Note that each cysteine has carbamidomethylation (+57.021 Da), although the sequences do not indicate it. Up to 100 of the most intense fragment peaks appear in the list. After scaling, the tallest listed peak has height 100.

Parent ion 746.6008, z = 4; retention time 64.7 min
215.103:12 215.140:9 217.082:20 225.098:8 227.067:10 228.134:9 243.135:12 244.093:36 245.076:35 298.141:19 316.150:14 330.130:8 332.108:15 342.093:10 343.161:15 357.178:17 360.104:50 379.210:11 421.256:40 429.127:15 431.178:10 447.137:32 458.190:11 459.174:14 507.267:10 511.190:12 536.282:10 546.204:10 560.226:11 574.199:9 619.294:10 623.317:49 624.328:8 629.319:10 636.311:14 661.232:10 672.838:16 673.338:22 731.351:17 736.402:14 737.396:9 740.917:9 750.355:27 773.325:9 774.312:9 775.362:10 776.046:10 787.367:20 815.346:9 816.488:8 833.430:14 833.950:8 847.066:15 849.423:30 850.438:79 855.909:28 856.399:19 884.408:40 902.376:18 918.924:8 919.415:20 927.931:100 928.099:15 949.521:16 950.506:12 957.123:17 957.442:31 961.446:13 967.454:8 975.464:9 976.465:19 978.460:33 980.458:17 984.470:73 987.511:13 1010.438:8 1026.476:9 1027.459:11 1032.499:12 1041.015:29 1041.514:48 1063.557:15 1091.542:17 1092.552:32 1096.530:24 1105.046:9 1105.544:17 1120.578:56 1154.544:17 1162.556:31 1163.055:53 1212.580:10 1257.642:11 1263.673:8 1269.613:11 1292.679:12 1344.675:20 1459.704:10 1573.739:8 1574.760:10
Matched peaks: y(3) 421.256; y(4) 536.282; y(5) 623.317; y(6) 736.402; y(7) 850.438; y(8) 949.521; y(9) 1063.557; y(10) 1120.578; y(11) 1257.642; y(11)²⁺ 629.319; y(12) 1344.675; y(12)²⁺ 672.838; y(13) 1459.704; y(14) 1573.739; y(14)²⁺ 787.367; y(15)²⁺ 855.909; y(16)²⁺ 884.408; y(17)²⁺ 927.931; y(18)²⁺ 984.470; y(19)²⁺ 1041.015; y(20)²⁺ 1105.046; y(21)²⁺ 1162.556; y(21)³⁺ 775.362; y(23)²⁺ 1269.613; y(25)³⁺ 928.099; y(26)³⁺ 957.123; b(3) 316.150; b(5) 560.226; b(7) 774.312; b(8) 902.376; y(7)-NH3 833.430; y(17)-H2O²⁺ 918.924; y(17)-NH3²⁺ 919.415; y(18)-H2O²⁺ 975.464; y(19)-NH3²⁺ 1032.499; y(20)-NH3²⁺ 1096.530; b(3)-H2O 298.141; int. DV 215.103; int. DE-CO 217.082; int. SH 225.098; int. DE-H2O 227.067; int. NI 228.134; int. DQ 244.093; int. DE 245.076; int. DVD 330.130; int. SDE 332.108; int. DED-H2O 342.093; int. VDQ 343.161; int. DQL 357.178; int. DED 360.104; int. SDED 447.137; int. DVDQ 458.190; int. DEDV 459.174; y(12)²⁺ M+1 673.338; y(19)²⁺ M+1 1041.514; y(20)²⁺ M+1 1105.544; y(21)²⁺ M+1 1163.055
Peptide call: LSDEDVDQLLSGHNDSHGNVNISDFVR via the M+1 peak
Reliability: probable
Modifications: none | Explained intensity: 70% | Bonds covered: 24 of 26

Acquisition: Proteins were proteolysed with trypsin. These are HCD spectra.